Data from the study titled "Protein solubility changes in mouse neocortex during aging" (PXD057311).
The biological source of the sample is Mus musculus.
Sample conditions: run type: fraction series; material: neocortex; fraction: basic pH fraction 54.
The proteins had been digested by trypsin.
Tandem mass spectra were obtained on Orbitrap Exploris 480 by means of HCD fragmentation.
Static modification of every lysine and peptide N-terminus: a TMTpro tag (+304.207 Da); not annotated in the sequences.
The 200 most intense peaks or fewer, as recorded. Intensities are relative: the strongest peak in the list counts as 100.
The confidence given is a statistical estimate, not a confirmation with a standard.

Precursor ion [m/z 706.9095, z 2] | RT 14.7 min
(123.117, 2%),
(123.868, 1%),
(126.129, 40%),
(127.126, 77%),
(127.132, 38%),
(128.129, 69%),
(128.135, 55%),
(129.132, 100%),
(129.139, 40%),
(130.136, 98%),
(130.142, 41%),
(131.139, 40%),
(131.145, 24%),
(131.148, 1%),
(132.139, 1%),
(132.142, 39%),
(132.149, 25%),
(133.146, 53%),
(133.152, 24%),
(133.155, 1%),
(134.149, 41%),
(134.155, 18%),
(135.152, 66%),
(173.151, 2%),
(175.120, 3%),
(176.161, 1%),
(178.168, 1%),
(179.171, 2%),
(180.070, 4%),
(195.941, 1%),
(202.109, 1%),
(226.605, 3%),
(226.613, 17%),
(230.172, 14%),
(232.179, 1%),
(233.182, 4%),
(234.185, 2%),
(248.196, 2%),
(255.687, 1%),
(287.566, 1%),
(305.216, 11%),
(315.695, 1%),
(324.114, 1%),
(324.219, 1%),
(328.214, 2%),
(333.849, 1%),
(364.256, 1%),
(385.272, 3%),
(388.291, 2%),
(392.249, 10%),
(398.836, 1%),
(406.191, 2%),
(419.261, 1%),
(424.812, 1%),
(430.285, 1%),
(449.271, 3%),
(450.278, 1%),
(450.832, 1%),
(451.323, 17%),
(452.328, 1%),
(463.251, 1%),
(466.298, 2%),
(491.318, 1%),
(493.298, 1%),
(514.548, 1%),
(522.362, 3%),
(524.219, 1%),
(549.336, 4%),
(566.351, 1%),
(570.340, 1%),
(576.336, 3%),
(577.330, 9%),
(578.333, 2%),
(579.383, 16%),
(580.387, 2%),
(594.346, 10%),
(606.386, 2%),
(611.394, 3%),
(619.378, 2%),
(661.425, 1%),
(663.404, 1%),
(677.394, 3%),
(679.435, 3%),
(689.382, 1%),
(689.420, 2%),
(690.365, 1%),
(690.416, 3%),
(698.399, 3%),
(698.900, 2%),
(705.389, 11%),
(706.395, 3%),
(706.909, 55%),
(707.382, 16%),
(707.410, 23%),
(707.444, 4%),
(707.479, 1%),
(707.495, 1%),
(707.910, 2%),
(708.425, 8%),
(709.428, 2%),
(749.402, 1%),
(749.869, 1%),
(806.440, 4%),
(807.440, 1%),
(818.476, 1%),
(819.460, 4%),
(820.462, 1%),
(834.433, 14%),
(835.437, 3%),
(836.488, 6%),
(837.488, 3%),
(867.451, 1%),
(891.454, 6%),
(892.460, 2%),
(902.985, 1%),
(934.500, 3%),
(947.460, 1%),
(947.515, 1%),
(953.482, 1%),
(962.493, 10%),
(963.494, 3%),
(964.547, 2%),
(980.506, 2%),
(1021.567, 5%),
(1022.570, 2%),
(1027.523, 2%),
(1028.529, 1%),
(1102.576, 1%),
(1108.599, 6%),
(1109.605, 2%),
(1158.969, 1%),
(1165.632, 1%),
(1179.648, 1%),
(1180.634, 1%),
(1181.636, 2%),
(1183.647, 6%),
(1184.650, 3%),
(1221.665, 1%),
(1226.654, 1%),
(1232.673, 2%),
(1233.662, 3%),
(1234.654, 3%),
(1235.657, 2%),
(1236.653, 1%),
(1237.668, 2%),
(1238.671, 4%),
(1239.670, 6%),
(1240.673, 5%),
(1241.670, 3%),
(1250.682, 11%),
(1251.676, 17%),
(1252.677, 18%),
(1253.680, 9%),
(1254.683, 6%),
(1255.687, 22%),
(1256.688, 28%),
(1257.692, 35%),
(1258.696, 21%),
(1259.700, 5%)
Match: SGQQEGAK (99%)
Elemental formula: C47[13C]14H103N13[15N]4O20
Precursor mass error: +9.1 ppm
Intensity explained: 73%
Cleavages seen: 6 of 7
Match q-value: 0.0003
Residues whose order the peaks leave open: Q4-E5
Peak assignments:
mz,ion
126.129,tag reporter
127.126,tag reporter
127.132,tag reporter
128.129,tag reporter
128.135,tag reporter
129.132,tag reporter
129.139,tag reporter
130.136,tag reporter
130.142,tag reporter
131.139,tag reporter
131.145,tag reporter
131.148,tag reporter
132.139,tag reporter
132.142,tag reporter
132.149,tag reporter
133.146,tag reporter
133.152,tag reporter
133.155,tag reporter
134.149,tag reporter
134.155,tag reporter
135.152,tag reporter
305.216,intact tag
364.256,a1
392.249,b1
449.271,b2
450.278,b2 M+1
451.323,y1
452.328,y1 M+1
522.362,y2
549.336,a3
577.330,b3
578.333,b3 M+1
579.383,y3
580.387,y3 M+1
690.416,y4-H2O
698.399,p-NH3^2+
698.900,p-NH3^2+ M+1
706.909,p^2+
707.410,p^2+ M+1
806.440,a5
807.440,a5 M+1
818.476,y5-H2O
819.460,y5-NH3
820.462,y5-NH3 M+1
834.433,b5
835.437,b5 M+1
836.488,y5
837.488,y5 M+1
891.454,b6
892.460,b6 M+1
934.500,a7
947.515,y6-NH3
962.493,b7
963.494,b7 M+1
964.547,y6
1021.567,y7
1022.570,y7 M+1